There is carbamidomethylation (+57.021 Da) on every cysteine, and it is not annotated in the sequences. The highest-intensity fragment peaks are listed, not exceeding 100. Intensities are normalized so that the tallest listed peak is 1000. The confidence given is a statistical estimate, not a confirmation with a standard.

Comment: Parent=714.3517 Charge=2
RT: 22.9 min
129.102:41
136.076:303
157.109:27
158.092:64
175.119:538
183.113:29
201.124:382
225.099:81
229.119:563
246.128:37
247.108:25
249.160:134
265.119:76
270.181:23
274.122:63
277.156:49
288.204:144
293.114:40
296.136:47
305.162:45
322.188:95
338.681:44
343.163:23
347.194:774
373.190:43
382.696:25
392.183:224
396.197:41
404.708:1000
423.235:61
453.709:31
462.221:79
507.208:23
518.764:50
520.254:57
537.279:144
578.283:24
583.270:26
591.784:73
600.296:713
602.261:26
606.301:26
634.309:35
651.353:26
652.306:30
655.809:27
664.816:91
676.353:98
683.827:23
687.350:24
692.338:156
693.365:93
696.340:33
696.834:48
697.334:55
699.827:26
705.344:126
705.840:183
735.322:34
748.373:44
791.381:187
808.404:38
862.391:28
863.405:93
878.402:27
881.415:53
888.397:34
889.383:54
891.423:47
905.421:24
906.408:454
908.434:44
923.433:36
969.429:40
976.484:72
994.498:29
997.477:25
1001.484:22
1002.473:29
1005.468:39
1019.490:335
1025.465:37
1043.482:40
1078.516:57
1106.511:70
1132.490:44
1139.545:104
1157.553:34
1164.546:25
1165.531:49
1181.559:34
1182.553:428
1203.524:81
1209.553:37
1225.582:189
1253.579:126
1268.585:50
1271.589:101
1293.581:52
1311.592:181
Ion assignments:
175.12 → y1 +R
322.19 → y2 +F
423.24 → y3 +T
537.28 → y4 +N
347.19 → y5++ +R
808.40 → y6 +D
404.71 → y6++
923.43 → y7 +D
462.22 → y7++
518.76 → y8++ +L
600.30 → y9++ +Y
664.82 → y10++ +E
229.12 → b2 +VE
392.18 → b3 +Y
735.32 → b6 +LDD
891.42 → b7 +R
1005.47 → b8 +N
1106.51 → b9 +T
1253.58 → b10 +F
157.11 → y1-H2O
158.09 → y1-NH3
305.16 → y2-NH3
520.25 → y4-NH3
676.35 → y5-NH3
338.68 → y5-NH3++
791.38 → y6-NH3
396.20 → y6-NH3++
905.42 → y7-H2O
906.41 → y7-NH3
453.71 → y7-NH3++
1019.49 → y8-NH3
1182.55 → y9-NH3
591.78 → y9-NH3++
1311.59 → y10-NH3
655.81 → y10-H2O++
201.12 → a2
1078.52 → a9
1225.58 → a10
705.34 → precursor-H2O++
705.84 → precursor-NH3++
249.16 → int(YL-CO)
265.12 → int(EY-CO)
277.16 → int(YL)
293.11 → int(EY)
507.21 → int(YLDD)
136.08 → immonium Y
Best candidate: VEYLDDRNTFR, 0.99
Error: +3.3 ppm | Matched intensity: 77% | Backbone bonds with an ion: 10 of 10 | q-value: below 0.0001 | Precursor neutral mass: 1426.689 Da | Stretches of unproven order: none

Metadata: The sample was taken from Homo sapiens. Conditions of this sample: strain: HEK-293T; material: cells; genotype: Flag empty vector; treatment: anti-Flag immunoprecipitation; time: 48 h after transfection; extract: Flag M2-agarose pull-down, SDS-PAGE. Proteins were cut into peptides with trypsin. MS instrument: Orbitrap Fusion Lumos | fragmentation: HCD.